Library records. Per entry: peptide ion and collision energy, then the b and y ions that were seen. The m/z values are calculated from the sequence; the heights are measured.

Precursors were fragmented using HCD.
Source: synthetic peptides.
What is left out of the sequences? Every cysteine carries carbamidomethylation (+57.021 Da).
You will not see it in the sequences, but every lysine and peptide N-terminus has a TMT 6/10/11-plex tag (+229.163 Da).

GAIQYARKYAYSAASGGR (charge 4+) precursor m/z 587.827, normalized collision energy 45
> 175.119 72 y1
> 232.140 7 y2
> 287.192 29 b1
> 289.162 13 y3
> 358.229 100 b2
> 376.194 25 y4
> 447.231 29 y5
> 471.313 88 b3
> 495.290 5 b7(2+)
> 518.268 25 y6
> 527.649 4 b10(3+)
> 599.371 69 b4
> 605.300 45 y7
> 611.014 12 b12(3+)
> 626.666 4 y15(3+)
> 634.693 9 b13(3+)
> 762.435 14 b5
> 768.363 22 y8
> 793.934 6 y13(2+)
> 833.472 11 b6
> 839.401 21 y9
> 989.573 6 b7
> 1002.464 16 y10

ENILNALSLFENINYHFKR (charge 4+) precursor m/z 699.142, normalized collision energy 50
> 175.119 10 y1
> 359.213 24 b1
> 408.756 2 y4(2+)
> 473.256 100 b2
> 490.287 2 y5(2+)
> 532.377 2 y2
> 547.309 2 y6(2+)
> 586.340 94 b3
> 603.851 1 y7(2+)
> 660.872 2 y8(2+)
> 679.445 3 y3
> 699.424 37 b4
> 725.394 1 y9(2+)
> 798.928 1 y10(2+)
> 813.467 34 b5
> 816.504 4 y4
> 884.504 12 b6
> 979.568 2 y5
> 997.588 1 b7
> 1093.610 5 y6
> 1206.694 1 y7
> 1320.737 1 y8

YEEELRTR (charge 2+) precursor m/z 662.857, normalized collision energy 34
> 175.119 64 y1
> 276.167 34 y2
> 393.234 41 b1
> 432.268 11 y3
> 522.276 56 b2
> 525.277 26 b6(2+)
> 545.352 71 y4
> 575.801 37 b7(2+)
> 651.319 61 b3
> 674.394 29 y5
> 780.361 100 b4
> 803.437 36 y6
> 893.445 20 b5
> 932.480 25 y7
> 1049.547 19 b6
> 1150.594 23 b7